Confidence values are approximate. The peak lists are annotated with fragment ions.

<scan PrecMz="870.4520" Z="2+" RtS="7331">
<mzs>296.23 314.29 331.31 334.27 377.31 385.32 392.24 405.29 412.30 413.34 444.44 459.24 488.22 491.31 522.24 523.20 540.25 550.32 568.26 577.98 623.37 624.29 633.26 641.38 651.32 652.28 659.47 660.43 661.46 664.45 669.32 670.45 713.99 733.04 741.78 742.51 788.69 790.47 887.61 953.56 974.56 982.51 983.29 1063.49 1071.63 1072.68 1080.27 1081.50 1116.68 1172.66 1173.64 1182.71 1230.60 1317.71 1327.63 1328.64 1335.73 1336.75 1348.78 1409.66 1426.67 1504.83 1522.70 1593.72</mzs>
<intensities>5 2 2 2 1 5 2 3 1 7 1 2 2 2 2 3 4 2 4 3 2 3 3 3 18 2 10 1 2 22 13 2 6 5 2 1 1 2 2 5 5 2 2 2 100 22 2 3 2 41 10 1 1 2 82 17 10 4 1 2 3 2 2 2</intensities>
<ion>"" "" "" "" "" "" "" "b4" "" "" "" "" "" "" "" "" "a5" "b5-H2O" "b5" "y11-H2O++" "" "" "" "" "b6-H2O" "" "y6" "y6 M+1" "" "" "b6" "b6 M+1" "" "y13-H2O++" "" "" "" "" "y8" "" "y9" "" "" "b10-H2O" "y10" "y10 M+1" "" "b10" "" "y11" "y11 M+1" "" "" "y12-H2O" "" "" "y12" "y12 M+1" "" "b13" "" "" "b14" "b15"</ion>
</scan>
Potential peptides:
#1 AGEFYTPSEVSQLLAK (high)
Elemental formula: C79H122N18O26 | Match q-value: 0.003 | Source protein: site-specific DNA-methyltransferase (adenine-specific) (hsdM, Q6MH61) | Organism: Bdellovibrio bacteriovorus | Observed mass: 1738.889 Da | Residues whose order the peaks leave open: A1-F4, E9-V10, S11-L13

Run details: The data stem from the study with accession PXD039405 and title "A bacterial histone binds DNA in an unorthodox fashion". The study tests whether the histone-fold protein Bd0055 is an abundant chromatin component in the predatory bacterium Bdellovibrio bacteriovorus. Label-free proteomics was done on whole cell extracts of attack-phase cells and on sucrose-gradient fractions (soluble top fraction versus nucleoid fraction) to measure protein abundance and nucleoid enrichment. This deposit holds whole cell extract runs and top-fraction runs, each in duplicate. The sample: organism: Bdellovibrio bacteriovorus; material: cells; extract: sucrose gradient top fraction (soluble cytosolic proteins); method: LTQ Orbitrap Velos, CID, 120 min stepped gradient. Peptides were generated by digestion with trypsin. How were the ions fragmented? By CID. The fragment scans are low resolution (about ±0.5 m/z).